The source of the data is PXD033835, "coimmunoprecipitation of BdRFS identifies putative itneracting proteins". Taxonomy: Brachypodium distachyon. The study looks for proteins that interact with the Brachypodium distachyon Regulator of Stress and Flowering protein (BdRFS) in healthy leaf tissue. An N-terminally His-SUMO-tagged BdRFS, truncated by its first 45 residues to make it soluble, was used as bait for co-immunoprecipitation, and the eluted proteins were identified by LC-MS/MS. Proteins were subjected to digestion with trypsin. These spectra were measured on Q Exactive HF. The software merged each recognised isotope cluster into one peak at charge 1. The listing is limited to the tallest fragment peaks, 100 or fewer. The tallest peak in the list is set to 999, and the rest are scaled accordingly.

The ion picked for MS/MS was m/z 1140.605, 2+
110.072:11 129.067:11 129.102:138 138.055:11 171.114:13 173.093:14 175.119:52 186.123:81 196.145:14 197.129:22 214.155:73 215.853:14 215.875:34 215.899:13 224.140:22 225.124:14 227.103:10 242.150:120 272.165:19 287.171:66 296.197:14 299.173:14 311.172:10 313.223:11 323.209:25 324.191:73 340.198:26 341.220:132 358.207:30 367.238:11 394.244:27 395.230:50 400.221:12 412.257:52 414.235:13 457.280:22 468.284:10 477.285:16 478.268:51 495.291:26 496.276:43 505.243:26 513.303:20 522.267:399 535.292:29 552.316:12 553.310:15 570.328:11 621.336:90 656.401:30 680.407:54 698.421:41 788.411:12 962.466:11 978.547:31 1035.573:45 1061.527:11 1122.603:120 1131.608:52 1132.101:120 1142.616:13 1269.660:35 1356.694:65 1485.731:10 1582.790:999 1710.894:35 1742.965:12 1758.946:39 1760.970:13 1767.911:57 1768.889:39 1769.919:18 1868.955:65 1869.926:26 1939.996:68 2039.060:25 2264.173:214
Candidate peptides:
#1 QLVATGKPESFSGPFLVPSYR (99%)
Mods: none | Calculated mass: 2279.1950 Da | Bond coverage: 15 of 20 | Protein: 33 kDa subunit of oxygen evolving system of photosystem II (LOC100827507, I1H3F3) | Protein's organism: Brachypodium distachyon
Peaks accounted for: 1582.790 = y14, 522.267 = y4, 341.220 = b3, 242.150 = b2, 1122.603 = y10, 1132.101 = p-NH3^2, 621.336 = y5, 186.123 = internal GK, 214.155 = a2, 324.191 = b3-NH3, 1939.996 = y18, 287.171 = internal TGK, 1356.694 = y12, 1868.955 = y17, 1767.911 = y16, 680.407 = b7-H2O, 175.119 = y1, 1131.608 = p-H2O^2, 412.257 = b4, 395.230 = b4-NH3, 1035.573 = y9, 496.276 = b5-NH3, 698.421 = b7, 1758.946 = b17, 1710.894 = y15, 1269.660 = y11, 978.547 = y8, 358.207 = internal ATGK, 394.244 = b4-H2O, 495.291 = b5-H2O, 505.243 = y4-NH3, 2039.060 = y19, 323.209 = b3-H2O, 224.140 = b2-H2O, 197.129 = internal VP, 457.280 = internal PFLV, 513.303 = b5, 173.093 = internal AT, 225.124 = b2-NH3, 171.114 = internal VA, 552.316 = b6-H2O, 313.223 = a3, 570.328 = b6, 227.103 = internal PE, 1485.731 = y13